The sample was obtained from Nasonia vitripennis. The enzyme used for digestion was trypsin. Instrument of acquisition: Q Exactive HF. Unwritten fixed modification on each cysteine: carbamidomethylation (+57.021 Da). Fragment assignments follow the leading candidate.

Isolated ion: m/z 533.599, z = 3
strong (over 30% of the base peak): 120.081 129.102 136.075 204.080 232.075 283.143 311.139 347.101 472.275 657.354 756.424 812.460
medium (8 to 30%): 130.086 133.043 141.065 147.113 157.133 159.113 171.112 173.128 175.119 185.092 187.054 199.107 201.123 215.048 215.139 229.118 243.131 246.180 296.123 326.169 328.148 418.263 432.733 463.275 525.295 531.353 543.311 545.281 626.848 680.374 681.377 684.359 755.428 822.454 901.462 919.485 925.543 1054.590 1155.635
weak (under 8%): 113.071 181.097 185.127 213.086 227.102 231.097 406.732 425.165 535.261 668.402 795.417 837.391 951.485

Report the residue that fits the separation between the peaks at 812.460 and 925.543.
Gap of 113.083 observed, consistent with residue mass 113.084 for leucine or isoleucine (L/I).

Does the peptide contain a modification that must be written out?
No, none.

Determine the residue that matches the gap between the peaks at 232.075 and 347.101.
The gap is 115.026, which matches aspartate (D), residue mass 115.027.

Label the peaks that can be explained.
ion	m/z
y1 +K	147.113
y4 +GTL	418.263
y5 +L	531.353
y6 +H	668.402
y8 +GS	812.460
y8^2	406.732
y9 +L	925.543
y9^2	463.275
y10 +E	1054.590
y11 +T	1155.635
y12^2 +P	626.848
y13^2 +D	684.359
b2 +CA	232.075
b3 +D	347.101
y1-H2O	129.102
y1-NH3	130.086
y4-NH3^2	201.123
a1	133.043
a2	204.080
internal PTE	328.148

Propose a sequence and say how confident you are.
CADPTELGSHLGTLK
Estimated confidence: 0.99
Other contenders: n/a